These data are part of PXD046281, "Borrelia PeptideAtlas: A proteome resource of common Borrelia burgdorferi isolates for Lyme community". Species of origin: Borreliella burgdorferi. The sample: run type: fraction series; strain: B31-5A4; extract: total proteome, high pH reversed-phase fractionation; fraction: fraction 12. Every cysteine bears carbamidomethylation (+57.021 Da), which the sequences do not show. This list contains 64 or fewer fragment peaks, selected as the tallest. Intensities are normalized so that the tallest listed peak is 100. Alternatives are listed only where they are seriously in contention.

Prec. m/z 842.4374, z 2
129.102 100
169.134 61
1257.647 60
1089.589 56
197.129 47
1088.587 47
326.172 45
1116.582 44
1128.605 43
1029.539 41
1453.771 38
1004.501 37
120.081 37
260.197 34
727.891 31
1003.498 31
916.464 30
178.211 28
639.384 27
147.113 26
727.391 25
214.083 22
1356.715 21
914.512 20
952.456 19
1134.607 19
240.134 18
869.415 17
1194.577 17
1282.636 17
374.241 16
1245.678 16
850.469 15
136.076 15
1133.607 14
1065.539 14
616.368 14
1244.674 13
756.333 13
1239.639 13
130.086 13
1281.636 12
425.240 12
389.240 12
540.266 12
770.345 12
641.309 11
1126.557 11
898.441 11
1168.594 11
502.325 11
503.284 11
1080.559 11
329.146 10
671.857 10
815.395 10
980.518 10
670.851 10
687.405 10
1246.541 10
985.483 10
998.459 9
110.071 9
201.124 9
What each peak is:
260.197 y2
389.240 y3
502.325 y4
639.384 y5
914.512 y7
1029.539 y8
1128.605 y9
1257.647 y10
1356.715 y11
1453.771 y12
727.391 y12^2
1239.639 y10-H2O
326.172 int(PVE)
425.240 int(PVEV)
540.266 int(PVEVD)
110.071 immonium H
120.081 immonium F
727.891 y12^2 isotope
Best match: (+42.01)-STPVEVDFQHIEKI 99%
PTMs: acetylation on the N-terminus | Theoretical neutral mass: 1682.8516 Da | Mass error: +5.2 ppm | Cleavages seen: 10 of 13 | Neutral mass: 1682.860 Da | Residues whose order the peaks leave open: S1-T2, F8-Q9, K13-I14